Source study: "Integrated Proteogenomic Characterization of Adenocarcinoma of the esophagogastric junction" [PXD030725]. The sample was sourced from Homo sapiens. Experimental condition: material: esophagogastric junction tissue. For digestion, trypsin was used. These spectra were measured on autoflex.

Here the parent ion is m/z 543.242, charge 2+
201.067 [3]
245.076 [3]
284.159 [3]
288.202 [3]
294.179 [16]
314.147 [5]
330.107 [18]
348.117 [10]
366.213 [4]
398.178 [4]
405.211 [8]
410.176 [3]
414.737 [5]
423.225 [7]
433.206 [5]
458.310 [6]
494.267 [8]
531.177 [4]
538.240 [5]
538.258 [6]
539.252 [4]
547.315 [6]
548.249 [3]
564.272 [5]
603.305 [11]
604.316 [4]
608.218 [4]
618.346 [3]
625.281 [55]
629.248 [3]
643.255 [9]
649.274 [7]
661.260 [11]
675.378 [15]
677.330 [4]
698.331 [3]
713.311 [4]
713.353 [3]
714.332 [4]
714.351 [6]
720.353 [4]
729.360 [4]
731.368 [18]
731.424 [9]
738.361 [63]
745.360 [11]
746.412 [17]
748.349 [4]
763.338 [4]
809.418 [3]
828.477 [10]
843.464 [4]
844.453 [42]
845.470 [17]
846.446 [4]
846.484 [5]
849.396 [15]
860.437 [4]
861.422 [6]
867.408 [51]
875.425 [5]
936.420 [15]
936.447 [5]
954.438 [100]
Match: MSEISDEFK
Confidence: 0.99
Not ruled out: nothing close
Intensity explained: 53% | Protein: Coatomer subunit gamma-1 (COPG1, Q9Y678) | Termini: one end was not made by the enzyme | Order not shown by the fragments: F8-K9
Peaks accounted for:
mz,ion
294.179,y_2
423.225,y_3
538.258,y_4
625.281,y_5
738.361,y_6
867.408,y_7
954.438,y_8
348.117,b_3
548.249,b_5
405.211,y_3-H2O
720.353,y_6-H2O
849.396,y_7-H2O
936.420,y_8-H2O
201.067,b_2-H2O
330.107,b_3-H2O
245.076,internal DE